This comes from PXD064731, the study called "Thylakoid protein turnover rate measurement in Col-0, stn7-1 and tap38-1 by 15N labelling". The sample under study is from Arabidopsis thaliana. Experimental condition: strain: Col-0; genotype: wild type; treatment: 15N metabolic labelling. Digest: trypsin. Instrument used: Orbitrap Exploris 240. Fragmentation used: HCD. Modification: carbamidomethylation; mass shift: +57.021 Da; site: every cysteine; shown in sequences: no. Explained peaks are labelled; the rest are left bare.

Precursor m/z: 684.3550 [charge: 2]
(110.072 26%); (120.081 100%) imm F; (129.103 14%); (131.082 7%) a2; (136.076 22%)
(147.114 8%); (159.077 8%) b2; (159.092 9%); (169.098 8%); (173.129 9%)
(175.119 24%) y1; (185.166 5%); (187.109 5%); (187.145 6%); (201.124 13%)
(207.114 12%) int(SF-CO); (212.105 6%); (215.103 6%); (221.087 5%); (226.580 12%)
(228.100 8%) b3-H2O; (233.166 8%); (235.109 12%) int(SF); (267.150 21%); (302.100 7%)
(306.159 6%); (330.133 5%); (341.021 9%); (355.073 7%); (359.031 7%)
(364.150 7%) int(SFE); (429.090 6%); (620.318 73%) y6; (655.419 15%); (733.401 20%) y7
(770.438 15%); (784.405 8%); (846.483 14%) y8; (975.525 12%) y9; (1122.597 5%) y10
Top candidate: GTSFELLPFGSGR [99%]
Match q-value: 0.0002